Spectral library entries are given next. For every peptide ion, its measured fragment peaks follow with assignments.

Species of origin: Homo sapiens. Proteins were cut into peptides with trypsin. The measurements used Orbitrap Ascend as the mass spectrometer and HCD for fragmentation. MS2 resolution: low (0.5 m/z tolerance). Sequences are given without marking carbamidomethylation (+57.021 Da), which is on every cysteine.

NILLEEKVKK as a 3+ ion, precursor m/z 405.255
moz 136.04; rel 80
moz 137.15; rel 24
moz 183.13; rel 41
moz 185.17; rel 76
moz 197.04; rel 24
moz 199.12; rel 201
moz 211.05; rel 25
moz 213.20; rel 42
moz 215.15; rel 80
moz 227.03; rel 191
moz 227.88; rel 27
moz 243.11; rel 27
moz 251.05; rel 31
moz 252.09; rel 51
moz 264.16; rel 26
moz 276.85; rel 26
moz 282.20; rel 80
moz 292.17; rel 31
moz 324.66; rel 41
moz 331.14; rel 23
moz 340.21; rel 100
moz 349.20; rel 167
moz 361.50; rel 24
moz 367.48; rel 387; ion y_9^3
moz 381.15; rel 149; ion y_6^2
moz 425.25; rel 37
moz 428.87; rel 24
moz 430.25; rel 36
moz 437.73; rel 617; ion y_7^2
moz 438.81; rel 25
moz 454.28; rel 37; ion b_4
moz 455.29; rel 26
moz 464.35; rel 22
moz 470.57; rel 24
moz 493.22; rel 208
moz 493.85; rel 23; ion y_8^2
moz 498.31; rel 104
moz 502.26; rel 1000; ion y_4
moz 503.35; rel 37; ion y_4 13C
moz 514.36; rel 22
moz 532.75; rel 29
moz 542.00; rel 115
moz 543.37; rel 46
moz 550.76; rel 895; ion y_9^2
moz 551.37; rel 112
moz 561.46; rel 26
moz 595.46; rel 35
moz 597.42; rel 35
moz 603.44; rel 24
moz 629.38; rel 33
moz 630.41; rel 204
moz 648.40; rel 134
moz 708.55; rel 38
moz 722.45; rel 21
moz 743.46; rel 116; ion y_6-17
moz 761.58; rel 103
moz 811.66; rel 27
moz 819.54; rel 40
moz 837.62; rel 28
moz 856.63; rel 77
moz 874.64; rel 70
moz 934.62; rel 42
moz 985.60; rel 59
moz 1003.70; rel 41
Posterior probability: 0.95